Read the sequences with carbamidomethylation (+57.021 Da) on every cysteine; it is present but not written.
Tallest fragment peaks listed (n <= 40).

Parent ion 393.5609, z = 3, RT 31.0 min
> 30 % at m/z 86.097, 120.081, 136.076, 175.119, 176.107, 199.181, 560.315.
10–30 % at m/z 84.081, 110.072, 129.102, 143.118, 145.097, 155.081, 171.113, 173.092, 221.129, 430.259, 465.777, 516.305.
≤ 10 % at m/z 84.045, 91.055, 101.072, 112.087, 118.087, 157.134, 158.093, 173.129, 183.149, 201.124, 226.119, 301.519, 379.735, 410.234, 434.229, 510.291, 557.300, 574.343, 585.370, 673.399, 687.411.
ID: FTATALSGVRR
Confidence in the match: 0.99
Modifications: none
Chemical formula: C51H87N17O15
Precursor mass error: +3.5 ppm
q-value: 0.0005
From protein: IclR family transcriptional regulator NdgR (ndgR, A0ABY6IFK5)
Residues: 160-170
Fragment ions: 86.097 (immonium L/I); 112.087 (immonium R-NH3); 120.081 (immonium F); 145.097 (int. TA-CO); 155.081 (int. TA-H2O); 158.093 (y1-NH3); 173.092 (int. TA); 173.129 (int. LS-CO); 175.119 (y1); 201.124 (int. LS); 221.129 (a2); 379.735 (y7^2+); 430.259 (y8^2+); 465.777 (y9^2+); 516.305 (y10^2+); 574.343 (y5)

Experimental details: The sample was taken from Streptomyces peucetius subsp. caesius. Proteins were cut into peptides with trypsin. Instrument = Q Exactive HF; fragmentation = HCD.